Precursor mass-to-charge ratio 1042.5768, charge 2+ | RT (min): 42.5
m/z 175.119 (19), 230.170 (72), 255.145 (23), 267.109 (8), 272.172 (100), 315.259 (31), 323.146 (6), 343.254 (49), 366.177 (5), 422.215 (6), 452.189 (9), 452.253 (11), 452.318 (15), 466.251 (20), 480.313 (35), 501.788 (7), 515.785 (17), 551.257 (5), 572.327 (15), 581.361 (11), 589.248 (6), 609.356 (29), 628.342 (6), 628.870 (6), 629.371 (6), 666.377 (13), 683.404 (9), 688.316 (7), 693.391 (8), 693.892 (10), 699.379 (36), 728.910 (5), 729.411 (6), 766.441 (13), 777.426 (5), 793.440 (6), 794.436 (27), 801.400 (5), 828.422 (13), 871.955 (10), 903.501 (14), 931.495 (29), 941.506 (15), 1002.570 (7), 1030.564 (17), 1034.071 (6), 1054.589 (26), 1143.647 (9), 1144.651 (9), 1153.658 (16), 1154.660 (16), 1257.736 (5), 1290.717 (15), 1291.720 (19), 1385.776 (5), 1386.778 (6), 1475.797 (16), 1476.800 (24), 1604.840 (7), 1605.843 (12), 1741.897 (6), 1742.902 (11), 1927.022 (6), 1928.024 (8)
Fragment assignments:
175.12  y1 +R
272.17  y2 +P
628.34  y5 +QVE
699.38  y6 +A
828.42  y7 +E
941.51  y8 +L
1054.59  y9 +L
1153.66  y10 +V
1290.72  y11 +H
1475.80  y13 +GQ
1604.84  y14 +E
1741.90  y15 +H
343.25  b1 +(+229.16)-L
480.31  b2 +H
609.36  b3 +E
666.38  b4 +G
794.44  b5 +Q
931.50  b6 +H
1030.56  b7 +V
1143.65  b8 +L
572.33  b8++
628.87  b9++ +L
1385.78  b10 +E
693.39  b10++
728.91  b11++ +A
255.15  y2-NH3
315.26  a1
452.32  a2
581.36  a3
766.44  a5
903.50  a6
1002.57  a7
1034.07  precursor-NH3++
267.11  internal HE
323.15  internal GQH
422.22  internal GQHV
452.19  internal HEGQ
230.17  cleaved tag
629.37  b9++ isotope
693.89  b10++ isotope
729.41  b11++ isotope
1144.65  b8 isotope
1154.66  y10 isotope
1291.72  y11 isotope
1386.78  b10 isotope
1476.80  y13 isotope
1605.84  y14 isotope
1742.90  y15 isotope
Candidate peptides: {"(+229.16)-LHEGQHVLLEAQVEPR": 0.99}
Theoretical neutral mass: 2083.1377 Da | Error: +0.6 ppm | Intensity explained: 87% | From protein: Titin (sls, Q9I7U4) | Protein positions: 2634-2649 | Organism: Drosophila melanogaster | Order taken from the database: Q12-E14

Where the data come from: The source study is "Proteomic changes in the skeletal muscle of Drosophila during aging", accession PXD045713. Taxon: Drosophila melanogaster. Conditions of this sample: run type: fraction series; strain: w1118; material: thorax (skeletal muscle), male; mixed conditions: age 1 week and 8 weeks; fraction: 13. Proteolysis was carried out with trypsin. Data were collected with HCD fragmentation on Orbitrap Fusion.